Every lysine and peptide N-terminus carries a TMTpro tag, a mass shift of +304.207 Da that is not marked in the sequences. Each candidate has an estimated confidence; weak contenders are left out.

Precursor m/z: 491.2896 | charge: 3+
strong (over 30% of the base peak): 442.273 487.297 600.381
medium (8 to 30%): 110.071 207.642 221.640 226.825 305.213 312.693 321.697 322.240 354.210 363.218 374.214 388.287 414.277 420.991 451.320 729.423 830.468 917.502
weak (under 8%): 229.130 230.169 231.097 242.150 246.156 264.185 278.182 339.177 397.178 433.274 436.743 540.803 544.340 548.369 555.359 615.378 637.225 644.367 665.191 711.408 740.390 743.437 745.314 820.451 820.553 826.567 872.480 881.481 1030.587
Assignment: HLSTEIIQAR, 99%
Mass error: -0.6 ppm
Matched intensity: 68%
Backbone bonds with an ion: 8 of 9
Measured neutral mass: 1470.847 Da
Annotated peaks:
- y2 +AR, 246.16
- y3 +Q, 374.21
- y4 +I, 487.30
- y5 +I, 600.38
- y6 +E, 729.42
- y7 +T, 830.47
- y8 +S, 917.50
- y9 +L, 1030.59
- b1 +H, 442.27
- b1^2, 221.64
- b2 +L, 555.36
- b2^2, 278.18
- b3^2 +S, 321.70
- b4 +T, 743.44
- b5 +E, 872.48
- b5^2, 436.74
- y2-NH3, 229.13
- y6-H2O, 711.41
- b3-H2O^2, 312.69
- b4-H2O^2, 363.22
- a1, 414.28
- int TE, 231.10
- int IQ, 242.15
- imm H, 110.07
- whole tag, 305.21

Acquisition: Peptides were produced with trypsin as the protease. The measurements were made on Orbitrap Fusion Lumos.